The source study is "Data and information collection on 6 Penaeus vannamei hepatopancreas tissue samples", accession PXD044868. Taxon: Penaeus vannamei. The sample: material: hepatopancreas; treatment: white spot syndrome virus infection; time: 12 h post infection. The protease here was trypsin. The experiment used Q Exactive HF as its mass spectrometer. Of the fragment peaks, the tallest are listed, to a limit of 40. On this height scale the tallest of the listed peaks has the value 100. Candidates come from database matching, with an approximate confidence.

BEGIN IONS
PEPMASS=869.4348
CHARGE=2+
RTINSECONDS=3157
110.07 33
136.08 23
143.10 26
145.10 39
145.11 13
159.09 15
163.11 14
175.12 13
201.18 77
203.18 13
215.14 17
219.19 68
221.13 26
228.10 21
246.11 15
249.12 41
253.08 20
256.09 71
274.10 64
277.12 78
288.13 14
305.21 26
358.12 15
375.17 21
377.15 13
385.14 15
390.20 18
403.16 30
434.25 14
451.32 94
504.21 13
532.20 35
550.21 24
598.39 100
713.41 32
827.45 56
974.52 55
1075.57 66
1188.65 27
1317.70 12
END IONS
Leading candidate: DGTFELTFNDFK[+304.2054] (prob. 0.99)
Modified residues: an iTRAQ 8-plex tag on K12
Formula: C73[13C]7H116N17[15N]O25
Intensity explained: 64%
Bonds covered: 9 of 11
Observed mass: 1736.855 Da
Residues whose order the peaks leave open: D1-T3
Ion assignments:
215.14	LT internal
221.13	TF-CO internal
246.11	a3
249.12	TF internal
256.09	b3-H2O
274.10	b3
277.12	FE internal
377.15	FND internal
390.20	FEL internal
403.16	b4-H2O
451.32	y1
532.20	b5-H2O
550.21	b5
598.39	y2
713.41	y3
827.45	y4
974.52	y5
1075.57	y6
1188.65	y7
1317.70	y8